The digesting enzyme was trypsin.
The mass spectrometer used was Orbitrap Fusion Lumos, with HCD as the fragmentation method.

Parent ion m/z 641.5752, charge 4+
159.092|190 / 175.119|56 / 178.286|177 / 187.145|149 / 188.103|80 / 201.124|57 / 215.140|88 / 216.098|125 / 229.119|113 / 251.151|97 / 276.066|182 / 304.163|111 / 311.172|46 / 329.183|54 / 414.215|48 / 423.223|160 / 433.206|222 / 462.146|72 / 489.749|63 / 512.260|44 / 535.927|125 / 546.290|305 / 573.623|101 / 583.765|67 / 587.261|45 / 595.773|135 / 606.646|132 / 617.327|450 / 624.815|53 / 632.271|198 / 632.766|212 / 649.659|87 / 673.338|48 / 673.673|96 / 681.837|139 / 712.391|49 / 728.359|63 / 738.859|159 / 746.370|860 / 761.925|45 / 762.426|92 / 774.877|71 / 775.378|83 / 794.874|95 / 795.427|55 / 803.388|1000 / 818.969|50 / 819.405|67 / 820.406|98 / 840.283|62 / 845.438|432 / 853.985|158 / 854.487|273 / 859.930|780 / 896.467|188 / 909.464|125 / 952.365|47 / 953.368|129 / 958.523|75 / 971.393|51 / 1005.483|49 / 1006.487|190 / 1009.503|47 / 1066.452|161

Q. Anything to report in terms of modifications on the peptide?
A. No reportable modification.

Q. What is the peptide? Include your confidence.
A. IHYMPHIQVENWGLVEALEER [0.99]

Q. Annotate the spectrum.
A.
- 159.092: imm. W
- 175.119: y(1)
- 201.124: int VE-CO
- 229.119: int VE
- 251.151: b(2)
- 304.163: y(2)
- 414.215: b(3)
- 423.223: y(7)²⁺
- 433.206: y(3)
- 535.927: b(13)³⁺
- 546.290: y(4)
- 573.623: b(14)³⁺
- 606.646: b(15)³⁺
- 617.327: y(5)
- 624.815: b(10)²⁺
- 649.659: b(16)³⁺
- 673.338: b(17)³⁺
- 673.673: b(17)³⁺ iso1
- 681.837: b(11)²⁺
- 728.359: y(6)-H2O
- 746.370: y(6)
- 774.877: b(12)²⁺
- 775.378: b(12)²⁺ iso1
- 794.874: b(13)-NH3²⁺
- 803.388: b(13)²⁺
- 845.438: y(7)
- 859.930: b(14)²⁺
- 909.464: b(15)²⁺
- 958.523: y(8)
- 1009.503: b(17)²⁺

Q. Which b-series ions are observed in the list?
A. b2, b3, b10, b11, b12, b13, b14, b15, b16 and b17.

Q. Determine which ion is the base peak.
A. The peak at m/z 803.388 is the ion b(13)²⁺, which here means the first 13 residues (IHYMPHIQVENWG), charge 2+.

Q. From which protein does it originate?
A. N-acetylglucosamine repressor (nagC, P0AF22), residues 165 to 185.

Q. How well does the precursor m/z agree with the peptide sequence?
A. Taking 641.5745 as the calculated m/z, the error equals +1.1 ppm.